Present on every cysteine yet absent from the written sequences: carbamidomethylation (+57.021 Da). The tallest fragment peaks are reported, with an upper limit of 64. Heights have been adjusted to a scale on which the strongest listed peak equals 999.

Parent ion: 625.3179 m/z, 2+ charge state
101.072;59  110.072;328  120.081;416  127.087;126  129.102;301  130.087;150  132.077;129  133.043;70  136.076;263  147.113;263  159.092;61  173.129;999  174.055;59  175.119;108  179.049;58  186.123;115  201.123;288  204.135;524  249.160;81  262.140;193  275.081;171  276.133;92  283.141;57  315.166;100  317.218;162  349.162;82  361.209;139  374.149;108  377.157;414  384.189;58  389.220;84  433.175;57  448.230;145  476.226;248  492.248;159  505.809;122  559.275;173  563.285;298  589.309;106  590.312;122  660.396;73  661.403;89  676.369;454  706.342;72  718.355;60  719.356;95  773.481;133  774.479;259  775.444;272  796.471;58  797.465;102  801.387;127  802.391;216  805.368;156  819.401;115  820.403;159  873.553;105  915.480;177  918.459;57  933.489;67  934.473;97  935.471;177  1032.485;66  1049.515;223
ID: SLNCVIAMVDK 99%
Mods: only the fixed ones
Formula: C52H92N14O17S2
Calculated mass: 1248.6206 Da
Mass error: +0.5 ppm
Explained intensity: 39%
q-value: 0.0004
Source protein: phosphatidylinositol-3,4-bisphosphate 4-phosphatase (INPP4B, A0A1D5PYC2)
Measured neutral mass: 1248.621 Da
Matched peaks: 147.113 y1; 262.140 y2; 361.209 y3; 492.248 y4; 563.285 y5; 676.369 y6; 775.444 y7; 935.471 y8; 1049.515 y9; 201.123 b2; 315.166 b3; 129.102 y1-H2O; 130.087 y1-NH3; 1032.485 y9-NH3; 173.129 a2; 374.149 int(NCV); 133.043 Imm-C(cam)

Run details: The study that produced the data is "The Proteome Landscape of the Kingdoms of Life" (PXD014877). The protein sample was treated with trypsin for digestion. Recorded with HCD fragmentation (instrument: Q Exactive).